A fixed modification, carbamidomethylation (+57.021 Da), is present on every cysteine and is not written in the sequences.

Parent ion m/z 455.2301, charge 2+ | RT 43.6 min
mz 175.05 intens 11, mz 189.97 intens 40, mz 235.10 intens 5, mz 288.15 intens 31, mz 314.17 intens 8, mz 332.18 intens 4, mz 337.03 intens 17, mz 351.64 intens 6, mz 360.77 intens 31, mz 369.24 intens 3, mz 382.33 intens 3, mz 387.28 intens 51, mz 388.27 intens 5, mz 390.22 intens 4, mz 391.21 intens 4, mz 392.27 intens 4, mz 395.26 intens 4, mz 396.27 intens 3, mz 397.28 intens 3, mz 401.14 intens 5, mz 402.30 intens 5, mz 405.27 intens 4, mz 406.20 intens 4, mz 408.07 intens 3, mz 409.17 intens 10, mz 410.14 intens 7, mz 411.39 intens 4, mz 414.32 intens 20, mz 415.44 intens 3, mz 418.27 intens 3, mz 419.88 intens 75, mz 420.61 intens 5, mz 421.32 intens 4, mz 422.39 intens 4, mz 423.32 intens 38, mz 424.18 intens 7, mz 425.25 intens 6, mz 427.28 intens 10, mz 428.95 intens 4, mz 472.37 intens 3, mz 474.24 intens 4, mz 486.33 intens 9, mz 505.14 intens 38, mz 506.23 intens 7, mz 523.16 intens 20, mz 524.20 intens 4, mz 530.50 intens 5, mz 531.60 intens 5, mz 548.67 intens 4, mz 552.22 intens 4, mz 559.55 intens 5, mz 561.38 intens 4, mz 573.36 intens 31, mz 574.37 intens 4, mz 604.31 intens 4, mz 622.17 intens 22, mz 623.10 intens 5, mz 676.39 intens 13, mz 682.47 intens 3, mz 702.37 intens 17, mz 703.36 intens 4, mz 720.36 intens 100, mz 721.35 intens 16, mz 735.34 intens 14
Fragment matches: y1 +R (175.05), y2 +L (288.15), y3 +V (387.28), y4 +V (486.33), y5 +S (573.36), y6 +M(ox) (720.36), y6++ (360.77), b1 +(ac)-M(ox) (189.97), b2 +M(ox) (337.03), b4 +SV (523.16), b5 +V (622.17), b6 +L (735.34), y3-H2O (369.24), y6-H2O (702.37), b4-H2O (505.14), b5-H2O (604.31), y3 13C (388.27), b4-H2O 13C (506.23), b4 13C (524.20), y5 13C (574.37), b5 13C (623.10), y6 13C (721.35)
Best hit: (ac)-M(ox)M(ox)SVVLR, 99%
Modifications: acetylation on the N-terminus, oxidation on M1 and oxidation on M2
Matched intensity: 60%
Backbone bonds with an ion: 6 of 6
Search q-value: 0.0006
Protein match: RRM domain-containing protein (TCDM_04393, V5BL51)
Protein's organism: Trypanosoma cruzi
Stretches of unproven order: none

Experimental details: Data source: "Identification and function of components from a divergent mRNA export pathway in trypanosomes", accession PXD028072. The sample was sourced from Trypanosoma cruzi Dm28c. Sample conditions: strain: Dm28c; treatment: pull-down bait TcSub2. Peptides were produced with trypsin as the protease. Instrument: LTQ Orbitrap XL ETD. The fragment scans are low resolution (about ±0.5 m/z).